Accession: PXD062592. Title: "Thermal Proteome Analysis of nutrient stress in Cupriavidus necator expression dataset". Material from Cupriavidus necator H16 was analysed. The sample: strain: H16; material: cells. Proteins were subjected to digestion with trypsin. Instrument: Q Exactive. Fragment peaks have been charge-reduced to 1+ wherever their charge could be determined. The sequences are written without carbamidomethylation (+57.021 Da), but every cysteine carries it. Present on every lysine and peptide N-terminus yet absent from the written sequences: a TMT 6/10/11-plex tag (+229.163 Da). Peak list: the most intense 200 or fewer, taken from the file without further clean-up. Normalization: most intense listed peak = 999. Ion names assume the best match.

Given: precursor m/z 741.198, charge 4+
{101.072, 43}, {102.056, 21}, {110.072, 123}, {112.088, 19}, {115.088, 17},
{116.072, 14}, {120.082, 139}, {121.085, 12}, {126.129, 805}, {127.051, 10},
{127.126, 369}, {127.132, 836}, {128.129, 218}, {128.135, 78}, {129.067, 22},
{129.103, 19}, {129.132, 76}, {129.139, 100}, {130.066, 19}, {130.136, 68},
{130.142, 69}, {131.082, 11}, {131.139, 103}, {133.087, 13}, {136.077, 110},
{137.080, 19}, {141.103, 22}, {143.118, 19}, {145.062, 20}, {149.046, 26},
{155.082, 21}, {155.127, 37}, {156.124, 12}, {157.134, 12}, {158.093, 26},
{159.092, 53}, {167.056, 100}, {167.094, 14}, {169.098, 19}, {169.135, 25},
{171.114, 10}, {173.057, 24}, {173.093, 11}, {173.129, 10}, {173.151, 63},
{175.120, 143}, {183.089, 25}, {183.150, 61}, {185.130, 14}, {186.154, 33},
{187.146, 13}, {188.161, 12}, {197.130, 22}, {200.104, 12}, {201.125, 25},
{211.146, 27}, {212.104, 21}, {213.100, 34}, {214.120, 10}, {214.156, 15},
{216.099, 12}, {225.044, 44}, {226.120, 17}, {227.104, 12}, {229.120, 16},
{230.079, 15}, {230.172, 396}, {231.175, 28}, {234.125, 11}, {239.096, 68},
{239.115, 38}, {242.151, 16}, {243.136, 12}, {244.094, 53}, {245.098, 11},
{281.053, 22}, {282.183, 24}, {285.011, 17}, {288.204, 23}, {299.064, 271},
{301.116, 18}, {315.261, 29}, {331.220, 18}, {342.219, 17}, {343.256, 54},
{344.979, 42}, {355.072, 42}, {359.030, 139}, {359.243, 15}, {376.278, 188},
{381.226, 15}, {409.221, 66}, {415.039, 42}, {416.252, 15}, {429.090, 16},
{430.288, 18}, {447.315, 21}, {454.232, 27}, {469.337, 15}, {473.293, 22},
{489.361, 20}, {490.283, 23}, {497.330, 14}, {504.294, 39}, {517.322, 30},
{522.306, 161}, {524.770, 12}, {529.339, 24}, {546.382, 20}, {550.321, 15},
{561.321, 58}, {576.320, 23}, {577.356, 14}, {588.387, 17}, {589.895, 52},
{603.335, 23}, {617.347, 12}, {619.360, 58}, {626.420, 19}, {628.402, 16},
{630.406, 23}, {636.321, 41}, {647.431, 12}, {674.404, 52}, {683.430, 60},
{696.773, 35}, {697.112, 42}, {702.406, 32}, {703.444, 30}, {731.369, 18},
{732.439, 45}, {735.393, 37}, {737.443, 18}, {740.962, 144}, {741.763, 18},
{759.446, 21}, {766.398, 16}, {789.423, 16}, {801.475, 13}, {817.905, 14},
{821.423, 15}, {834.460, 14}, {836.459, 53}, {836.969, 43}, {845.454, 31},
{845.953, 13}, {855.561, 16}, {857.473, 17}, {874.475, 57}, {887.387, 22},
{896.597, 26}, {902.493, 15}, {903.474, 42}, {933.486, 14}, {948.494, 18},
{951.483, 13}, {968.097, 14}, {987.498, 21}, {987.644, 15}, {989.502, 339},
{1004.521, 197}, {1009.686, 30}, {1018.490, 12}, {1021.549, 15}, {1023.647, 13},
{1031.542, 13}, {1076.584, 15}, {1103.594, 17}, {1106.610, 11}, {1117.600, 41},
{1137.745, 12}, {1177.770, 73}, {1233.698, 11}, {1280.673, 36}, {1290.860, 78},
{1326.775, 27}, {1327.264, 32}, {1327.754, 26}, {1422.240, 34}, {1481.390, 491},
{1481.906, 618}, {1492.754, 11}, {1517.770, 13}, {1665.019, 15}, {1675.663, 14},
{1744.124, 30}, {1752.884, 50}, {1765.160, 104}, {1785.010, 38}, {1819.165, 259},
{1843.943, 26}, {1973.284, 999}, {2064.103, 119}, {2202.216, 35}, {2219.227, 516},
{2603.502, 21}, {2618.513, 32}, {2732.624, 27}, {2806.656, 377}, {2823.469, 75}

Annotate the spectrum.
y_1 +K	376.278
y_3 +YK	896.597
y_4 +L	1009.686
y_6 +PA	1177.770
y_7 +L	1290.860
y_8^2+ +D	703.444
y_9^3+ +K	588.387
y_11 +PL	1973.284
y_12^3+ +D	696.773
b_1 +L	343.256
b_2 +S	430.288
b_3 +S	517.322
b_4 +L	630.406
b_5 +E	759.446
b_6 +D	874.475
b_7 +D	989.502
b_11^2+	836.459
b_12 +L	1785.010
b_16-NH3^2+	1106.610
a_1	315.261
parent^2+	1481.390
internal LPA	282.183
internal DPLK	683.430
imm. E	102.056
imm. Y	136.077
intact tag	230.172
tag reporter	126.129
tag reporter	127.126
tag reporter	127.132
tag reporter	128.129
tag reporter	128.135
tag reporter	129.132
tag reporter	129.139
tag reporter	130.136
tag reporter	130.142
tag reporter	131.139
imm. Y isotope	137.080
intact tag isotope	231.175
y_12^3+ isotope	697.112

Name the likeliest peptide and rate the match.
{"LSSLEDDPLKDLPALYKK": 0.99}